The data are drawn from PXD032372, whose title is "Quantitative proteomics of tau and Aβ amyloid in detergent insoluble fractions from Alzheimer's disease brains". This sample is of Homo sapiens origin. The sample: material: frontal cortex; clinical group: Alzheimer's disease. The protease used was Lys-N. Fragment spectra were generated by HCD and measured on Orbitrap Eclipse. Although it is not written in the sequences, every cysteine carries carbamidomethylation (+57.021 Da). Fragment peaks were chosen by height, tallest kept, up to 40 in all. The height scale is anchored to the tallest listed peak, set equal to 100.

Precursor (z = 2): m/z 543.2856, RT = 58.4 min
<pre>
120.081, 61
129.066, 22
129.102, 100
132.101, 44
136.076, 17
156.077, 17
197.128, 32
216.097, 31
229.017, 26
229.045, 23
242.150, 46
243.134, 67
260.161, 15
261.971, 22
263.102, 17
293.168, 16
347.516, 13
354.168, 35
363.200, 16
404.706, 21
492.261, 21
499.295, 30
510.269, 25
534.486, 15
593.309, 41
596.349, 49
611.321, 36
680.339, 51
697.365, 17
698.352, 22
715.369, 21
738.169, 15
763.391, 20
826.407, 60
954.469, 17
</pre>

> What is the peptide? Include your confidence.
KSFFTSQQL (confidence 99%)

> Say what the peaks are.
y1 = 132.101, y2 = 260.161, b3 = 363.200, b4 = 510.269, b5 = 611.321, b6 = 698.352, b7 = 826.407, b8 = 954.469, y2-H2O = 242.150, y2-NH3 = 243.134, b4-H2O = 492.261, b5-H2O = 593.309, b6-H2O = 680.339, b7-H2O++ = 404.706, int. SQ = 216.097, F immonium = 120.081

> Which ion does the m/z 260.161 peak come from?
The peak at m/z 260.161 is the ion y2, which here means the last 2 residues (QL), charge 1+.

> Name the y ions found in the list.
y1 and y2.

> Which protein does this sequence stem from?
Ferrochelatase, mitochondrial (FECH, P22830), residues 415 to 423.